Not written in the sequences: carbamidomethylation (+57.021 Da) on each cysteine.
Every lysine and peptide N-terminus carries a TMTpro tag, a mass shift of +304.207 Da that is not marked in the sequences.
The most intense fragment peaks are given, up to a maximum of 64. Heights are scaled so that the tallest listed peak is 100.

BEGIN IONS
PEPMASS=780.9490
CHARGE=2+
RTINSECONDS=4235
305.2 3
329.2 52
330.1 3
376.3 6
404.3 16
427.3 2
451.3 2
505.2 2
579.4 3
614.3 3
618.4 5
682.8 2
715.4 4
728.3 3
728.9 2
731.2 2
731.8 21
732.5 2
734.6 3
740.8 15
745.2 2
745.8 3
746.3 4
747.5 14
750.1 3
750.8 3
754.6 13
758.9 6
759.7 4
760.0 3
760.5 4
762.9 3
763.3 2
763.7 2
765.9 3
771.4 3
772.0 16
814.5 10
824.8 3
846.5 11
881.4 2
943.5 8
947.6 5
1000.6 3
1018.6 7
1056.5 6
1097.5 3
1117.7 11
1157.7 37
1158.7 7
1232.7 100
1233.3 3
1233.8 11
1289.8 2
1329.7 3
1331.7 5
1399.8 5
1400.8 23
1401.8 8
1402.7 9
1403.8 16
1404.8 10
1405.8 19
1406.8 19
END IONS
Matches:
- VTLEVTAVDGPR (99%)
Monoisotopic mass: 1559.8844 Da; Precursor error: -0.6 ppm; Intensity explained: 56%; Bonds covered: 10 of 11; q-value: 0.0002; Protein's organism: Streptomyces formicae; Measured neutral mass: 1559.883 Da; Residues whose order the peaks leave open: P11-R12
Annotation:
329.2 y3
376.3 a1
404.3 b1
427.3 y4-NH3
505.2 b2
579.4 y11(2+)
614.3 y6
618.4 b3
715.4 y7
747.5 b4
772.0 prec-H2O(2+)
814.5 y8
846.5 b5
943.5 y9
947.6 b6
1000.6 b7-H2O
1018.6 b7
1056.5 y10
1117.7 b8
1157.7 y11
1158.7 y11+i
1232.7 b9
1289.8 b10

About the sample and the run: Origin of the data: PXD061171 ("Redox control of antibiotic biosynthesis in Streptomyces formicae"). Species: Streptomyces formicae. Biomass from SFM agar (5 days, cellophane) lysed in SDS, chloroform/methanol precipitation, trypsin digestion in SDC, TMT16plex labelling, pooled, high-pH reversed-phase fractionation, LC-MS/MS on Orbitrap Eclipse. The sample: material: whole-cell biomass; medium: SFM agar; time: 5 days growth. Protein cleavage by trypsin. The spectra come from Orbitrap Eclipse, and fragmentation was by CID. Fragments were measured at unit resolution, so match them within 0.5 m/z.